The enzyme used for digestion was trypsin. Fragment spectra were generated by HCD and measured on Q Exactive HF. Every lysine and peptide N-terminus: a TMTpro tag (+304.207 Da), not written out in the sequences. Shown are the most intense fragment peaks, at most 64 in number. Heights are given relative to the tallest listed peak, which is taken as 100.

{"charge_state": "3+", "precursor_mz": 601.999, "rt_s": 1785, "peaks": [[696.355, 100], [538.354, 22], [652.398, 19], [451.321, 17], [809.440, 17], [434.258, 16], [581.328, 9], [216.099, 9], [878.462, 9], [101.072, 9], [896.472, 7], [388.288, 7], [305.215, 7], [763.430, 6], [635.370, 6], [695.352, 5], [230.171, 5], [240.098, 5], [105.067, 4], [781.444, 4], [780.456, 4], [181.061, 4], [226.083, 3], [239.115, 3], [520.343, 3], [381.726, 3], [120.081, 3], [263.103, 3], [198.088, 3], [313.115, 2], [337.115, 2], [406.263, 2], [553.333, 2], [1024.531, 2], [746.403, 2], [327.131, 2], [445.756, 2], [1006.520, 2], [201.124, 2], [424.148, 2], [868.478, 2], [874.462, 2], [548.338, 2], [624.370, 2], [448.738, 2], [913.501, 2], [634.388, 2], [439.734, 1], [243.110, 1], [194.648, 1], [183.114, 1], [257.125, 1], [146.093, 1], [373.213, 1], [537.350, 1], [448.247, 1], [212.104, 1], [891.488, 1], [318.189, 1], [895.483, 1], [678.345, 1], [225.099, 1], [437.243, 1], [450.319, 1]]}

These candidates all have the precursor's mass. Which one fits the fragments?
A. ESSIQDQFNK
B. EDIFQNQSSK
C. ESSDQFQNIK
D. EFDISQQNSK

EFDISQQNSK, choice D.

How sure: very strong, 99%
Peak annotations:
  451.321 y1
  538.354 y2
  652.398 y3
  780.456 y4
  434.258 b1
  581.328 b2
  696.355 b3
  809.440 b4
  896.472 b5
  1024.531 b6
  520.343 y2-H2O
  634.388 y3-H2O
  635.370 y3-NH3
  318.189 y3-NH3^2
  763.430 y4-NH3
  381.726 y4-H2O^2
  891.488 y5-NH3
  445.756 y5-H2O^2
  678.345 b3-H2O
  878.462 b5-H2O
  1006.520 b6-H2O
  406.263 a1
  553.333 a2
  781.444 a4
  868.478 a5
  183.114 internal-IS-H2O
  198.088 internal-SQ-H2O
  201.124 internal-IS
  216.099 internal-SQ
  243.110 internal-QN
  257.125 internal-QQ
  263.103 internal-FD
  101.072 imm Q
  120.081 imm F
  305.215 intact tag